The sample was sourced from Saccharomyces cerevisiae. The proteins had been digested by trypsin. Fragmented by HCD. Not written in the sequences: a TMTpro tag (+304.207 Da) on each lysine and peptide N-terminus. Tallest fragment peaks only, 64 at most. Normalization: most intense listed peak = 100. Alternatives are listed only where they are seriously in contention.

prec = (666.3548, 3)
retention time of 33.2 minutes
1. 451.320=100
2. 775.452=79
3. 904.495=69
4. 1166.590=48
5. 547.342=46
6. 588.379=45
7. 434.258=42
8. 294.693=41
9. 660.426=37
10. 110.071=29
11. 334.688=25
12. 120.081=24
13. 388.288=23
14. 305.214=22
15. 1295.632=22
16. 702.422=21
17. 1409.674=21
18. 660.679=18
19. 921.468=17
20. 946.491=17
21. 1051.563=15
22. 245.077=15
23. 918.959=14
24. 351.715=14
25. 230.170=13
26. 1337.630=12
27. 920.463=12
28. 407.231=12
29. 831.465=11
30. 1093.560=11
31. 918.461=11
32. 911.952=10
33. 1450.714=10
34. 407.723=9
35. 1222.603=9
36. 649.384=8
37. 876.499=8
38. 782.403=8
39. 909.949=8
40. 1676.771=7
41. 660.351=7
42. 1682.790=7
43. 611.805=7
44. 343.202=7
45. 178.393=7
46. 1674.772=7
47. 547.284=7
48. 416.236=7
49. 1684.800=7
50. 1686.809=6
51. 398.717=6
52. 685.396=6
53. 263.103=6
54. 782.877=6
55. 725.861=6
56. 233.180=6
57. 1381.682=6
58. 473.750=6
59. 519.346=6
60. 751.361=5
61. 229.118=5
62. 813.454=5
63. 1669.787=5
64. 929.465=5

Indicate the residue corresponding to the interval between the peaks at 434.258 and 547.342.
The peaks are 113.084 apart, matching leucine or isoleucine (L/I) with residue mass 113.084.

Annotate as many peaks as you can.
* 451.320 = y1
* 588.379 = y2
* 294.693 = y2++
* 702.422 = y3
* 351.715 = y3++
* 831.465 = y4
* 416.236 = y4++
* 946.491 = y5
* 473.750 = y5++
* 1093.560 = y6
* 547.284 = y6++
* 1222.603 = y7
* 611.805 = y7++
* 1337.630 = y8
* 1450.714 = y9
* 725.861 = y9++
* 782.403 = y10++
* 434.258 = b1
* 547.342 = b2
* 660.426 = b3
* 775.452 = b4
* 904.495 = b5
* 1051.563 = b6
* 1166.590 = b7
* 1295.632 = b8
* 1409.674 = b9
* 685.396 = y3-NH3
* 343.202 = y3-NH3++
* 813.454 = y4-H2O
* 407.231 = y4-H2O++
* 407.723 = y4-NH3++
* 929.465 = y5-NH3
* 519.346 = a2
* 876.499 = a5
* 1381.682 = a9
* 660.351 = prec-H2O+++
* 660.679 = prec-NH3+++
* 229.118 = int LD
* 245.077 = int DE
* 263.103 = int FD
* 110.071 = immonium H
* 120.081 = immonium F
* 305.214 = intact tag

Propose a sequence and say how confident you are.
1) EILDEFDENHK	99%